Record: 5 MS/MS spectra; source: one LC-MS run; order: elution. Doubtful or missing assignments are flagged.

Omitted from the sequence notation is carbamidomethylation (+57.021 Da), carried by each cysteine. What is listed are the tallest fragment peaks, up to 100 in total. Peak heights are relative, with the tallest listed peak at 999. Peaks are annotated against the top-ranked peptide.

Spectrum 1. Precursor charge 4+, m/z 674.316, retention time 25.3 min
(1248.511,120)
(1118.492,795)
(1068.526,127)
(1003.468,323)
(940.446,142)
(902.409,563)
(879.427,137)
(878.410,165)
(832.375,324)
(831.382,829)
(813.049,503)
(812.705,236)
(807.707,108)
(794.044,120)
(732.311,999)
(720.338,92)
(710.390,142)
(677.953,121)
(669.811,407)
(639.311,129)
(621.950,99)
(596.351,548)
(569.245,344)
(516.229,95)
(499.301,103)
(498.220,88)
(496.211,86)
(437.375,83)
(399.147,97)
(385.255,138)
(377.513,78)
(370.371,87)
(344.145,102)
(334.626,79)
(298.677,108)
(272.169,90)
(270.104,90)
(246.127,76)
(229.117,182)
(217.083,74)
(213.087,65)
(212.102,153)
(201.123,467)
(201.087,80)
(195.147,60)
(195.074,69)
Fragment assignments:
* 732.311 = y5
* 831.382 = y6
* 1118.492 = y9
* 902.409 = y7
* 813.049 = y20+++
* 201.123 = int(SL)
* 669.811 = precursor-H2O++++
* 569.245 = y4
* 1003.468 = y8
* 201.087 = int(AE)
* 217.083 = int(DT)
Shortlist:
  (ac)-NTLYLQMNSLRAEDTAVYYCAR, high, 90%
Modified residues: acetylation on the N-terminus; Molecular formula: C116H180N32O38S2; Bonds covered: 7 of 21; Observed mass: 2693.235 Da

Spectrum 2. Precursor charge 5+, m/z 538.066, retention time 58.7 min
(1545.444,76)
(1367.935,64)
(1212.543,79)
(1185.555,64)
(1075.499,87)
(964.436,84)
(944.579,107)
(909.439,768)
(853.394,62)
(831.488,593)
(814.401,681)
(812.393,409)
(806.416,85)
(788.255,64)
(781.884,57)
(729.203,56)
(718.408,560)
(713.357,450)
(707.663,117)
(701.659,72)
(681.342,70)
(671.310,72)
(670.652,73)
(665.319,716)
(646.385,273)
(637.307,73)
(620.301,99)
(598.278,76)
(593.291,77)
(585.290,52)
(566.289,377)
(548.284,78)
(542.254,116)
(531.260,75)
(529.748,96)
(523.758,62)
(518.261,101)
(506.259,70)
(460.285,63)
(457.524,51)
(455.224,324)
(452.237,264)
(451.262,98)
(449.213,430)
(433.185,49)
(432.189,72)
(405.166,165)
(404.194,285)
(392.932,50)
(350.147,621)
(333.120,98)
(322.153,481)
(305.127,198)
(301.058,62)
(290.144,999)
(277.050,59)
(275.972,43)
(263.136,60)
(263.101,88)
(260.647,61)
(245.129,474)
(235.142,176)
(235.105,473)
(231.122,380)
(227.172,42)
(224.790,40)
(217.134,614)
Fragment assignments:
* 290.144 = y2
* 909.439 = y7
* 665.319 = y5
* 350.147 = b2
* 217.134 = int(PF-CO)
* 322.153 = a2
* 245.129 = int(PF)
* 449.213 = b3
* 812.393 = y6
* 455.224 = y7++
* 452.237 = int(WKH)
* 235.142 = int(YV-CO)
* 405.166 = y3
* 518.261 = y4
* 620.301 = int(PFFLD)
* 1075.499 = b16-H2O++
* 548.284 = b4
* 670.652 = y15+++
* 506.259 = y11+++
* 523.758 = y8++
* 263.136 = int(YV)
Shortlist:
  WYVVQTNYDRWKHPFFLDDR picked at isotope +1, high, 90%
Modified residues: none; Molecular formula: C128H173N33O32; Bonds covered: 12 of 19; Protein's organism: Homo sapiens; Observed mass: 2685.294 Da (M+1 peak)

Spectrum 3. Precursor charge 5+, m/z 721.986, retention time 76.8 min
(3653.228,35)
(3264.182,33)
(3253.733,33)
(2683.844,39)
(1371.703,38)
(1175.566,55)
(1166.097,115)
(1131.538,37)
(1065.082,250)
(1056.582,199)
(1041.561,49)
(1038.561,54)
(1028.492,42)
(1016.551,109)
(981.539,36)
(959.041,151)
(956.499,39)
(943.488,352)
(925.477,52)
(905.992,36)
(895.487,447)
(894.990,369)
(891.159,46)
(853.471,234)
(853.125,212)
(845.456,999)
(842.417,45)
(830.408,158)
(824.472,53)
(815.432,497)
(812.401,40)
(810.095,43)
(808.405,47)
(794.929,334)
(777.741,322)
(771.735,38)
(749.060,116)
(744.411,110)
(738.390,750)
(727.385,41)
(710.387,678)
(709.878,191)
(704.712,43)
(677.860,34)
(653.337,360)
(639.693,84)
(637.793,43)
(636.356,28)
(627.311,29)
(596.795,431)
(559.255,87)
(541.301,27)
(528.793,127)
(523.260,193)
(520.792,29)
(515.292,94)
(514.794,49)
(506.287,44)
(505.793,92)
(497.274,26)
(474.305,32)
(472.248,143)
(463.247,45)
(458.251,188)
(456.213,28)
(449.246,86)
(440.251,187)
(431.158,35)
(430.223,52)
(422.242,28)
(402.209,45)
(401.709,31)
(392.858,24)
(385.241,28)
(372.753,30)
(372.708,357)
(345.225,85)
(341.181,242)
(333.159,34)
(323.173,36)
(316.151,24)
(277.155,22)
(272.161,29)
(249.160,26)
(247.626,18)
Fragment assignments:
* 845.456 = y15++
* 738.390 = y13++
* 710.387 = y19+++
* 815.432 = y22+++
* 895.487 = y16++ isotope
* 596.795 = y10++
* 894.990 = y16++
* 653.337 = y11++
* 372.708 = y7++
* 794.929 = y14++
* 777.741 = y21+++
* 1065.082 = y19++
* 341.181 = int(PDK)
* 853.125 = y23+++
* 523.260 = y9++
* 709.878 = y12++
* 440.251 = int(PDKV)
* 959.041 = y17++
* 1166.097 = y21++
* 744.411 = y7
* 1016.551 = y18++
* 345.225 = y3
* 639.693 = y17+++
* 1175.566 = y10-NH3
* 430.223 = y8++
* 842.417 = y8-NH3
* 1028.492 = y9-NH3
* 727.385 = y7-NH3
* 272.161 = int(TGL)
* 385.241 = int(TGLL)
* 541.301 = int(PDKVT)
* 316.151 = int(LSD)
Shortlist:
  (ac)-M(ox)TMDKTGLLLLSDPDKVTIGLLFWDGRGEGLR, low, 45%
  (ac)-MTM(ox)DKTGLLLLSDPDKVTIGLLFWDGRGEGLR, low, 45%
Protein's organism: Homo sapiens; Observed mass: 3604.894 Da

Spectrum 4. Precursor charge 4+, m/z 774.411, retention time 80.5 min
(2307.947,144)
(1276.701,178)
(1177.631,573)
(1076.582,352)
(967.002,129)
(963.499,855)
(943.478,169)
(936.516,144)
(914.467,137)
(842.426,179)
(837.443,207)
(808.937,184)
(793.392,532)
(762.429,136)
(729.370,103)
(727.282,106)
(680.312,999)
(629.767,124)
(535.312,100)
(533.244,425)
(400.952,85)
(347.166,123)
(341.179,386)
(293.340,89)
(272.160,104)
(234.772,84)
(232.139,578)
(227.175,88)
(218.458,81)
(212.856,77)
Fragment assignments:
* 680.312 = y5
* 963.499 = y8
* 232.139 = y2
* 1177.631 = y10
* 793.392 = y6
* 533.244 = y4
* 341.179 = int(PDK)
* 1076.582 = y9
* 808.937 = y14++
* 1276.701 = y11
* 347.166 = y3
* 272.160 = int(TGL)
* 227.175 = int(LL)
Shortlist:
  (carb)-M(ox)TMDKTGLLLLSDPDKVTIGLLFWDGR, low, 55%
  (carb)-MTM(ox)DKTGLLLLSDPDKVTIGLLFWDGR, very low, 35%
Protein's organism: Homo sapiens; Observed mass: 3093.615 Da

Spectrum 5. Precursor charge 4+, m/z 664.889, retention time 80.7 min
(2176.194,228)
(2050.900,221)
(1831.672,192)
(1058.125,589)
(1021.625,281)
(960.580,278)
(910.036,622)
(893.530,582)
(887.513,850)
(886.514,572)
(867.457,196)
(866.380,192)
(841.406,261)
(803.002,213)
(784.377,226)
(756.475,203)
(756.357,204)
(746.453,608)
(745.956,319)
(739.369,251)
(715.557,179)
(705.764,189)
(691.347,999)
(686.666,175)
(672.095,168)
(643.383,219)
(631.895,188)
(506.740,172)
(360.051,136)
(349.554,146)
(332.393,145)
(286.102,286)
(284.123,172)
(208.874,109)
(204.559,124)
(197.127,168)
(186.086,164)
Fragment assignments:
* 910.036 = y15++
* 893.530 = y7
* 745.956 = y12++
* 1021.625 = y8
* 739.369 = b7
* 643.383 = y5
* 756.475 = y6
* 631.895 = y10++
* 284.123 = int(GPE)
Shortlist:
  MKGPEPVVSQIIDKLKHINQLLR, high, 90%
Modified residues: none; Molecular formula: C119H206N34O32S; Bonds covered: 8 of 22; Protein's organism: Homo sapiens; Observed mass: 2655.527 Da

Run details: Species: Homo sapiens. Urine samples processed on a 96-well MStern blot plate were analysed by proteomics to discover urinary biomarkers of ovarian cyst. Recorded for this sample: material: urine; method: MStern blot, Q Exactive, 75 min gradient, DDA. Cleaved with trypsin. The technique used to fragment the peptides was HCD.